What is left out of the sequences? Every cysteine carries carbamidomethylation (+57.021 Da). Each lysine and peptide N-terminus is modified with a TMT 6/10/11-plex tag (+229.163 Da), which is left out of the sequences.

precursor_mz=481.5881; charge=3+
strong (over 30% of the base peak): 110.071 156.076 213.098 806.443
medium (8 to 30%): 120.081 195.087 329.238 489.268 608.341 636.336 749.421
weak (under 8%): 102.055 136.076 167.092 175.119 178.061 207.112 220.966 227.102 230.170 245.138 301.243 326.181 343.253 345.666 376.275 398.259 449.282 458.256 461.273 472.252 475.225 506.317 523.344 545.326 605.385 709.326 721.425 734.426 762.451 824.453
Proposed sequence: IYVESFNGER, 90%
Modifications: only the fixed ones | Formula: C62[13C]4H100N15[15N]O20 | Monoisotopic mass: 1441.7404 Da | Precursor error: +1.4 ppm | Matched intensity: 10% | Precursor neutral mass: 1441.742 Da
Assigned peaks:
ion	m/z
immonium E	102.055
immonium F	120.081
immonium Y	136.076
y1	175.119
whole tag	230.170
b1	343.253
y4	475.225
b2	506.317
b3	605.385
y6	709.326
b4	734.426

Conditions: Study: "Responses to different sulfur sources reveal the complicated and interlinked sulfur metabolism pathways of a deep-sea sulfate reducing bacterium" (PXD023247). Taxon: Oceanidesulfovibrio marinus. Experimental condition: run type: fraction series; strain: CS1; material: cells. Proteins were subjected to digestion with trypsin. Spectra from Q Exactive Plus, fragmentation method HCD.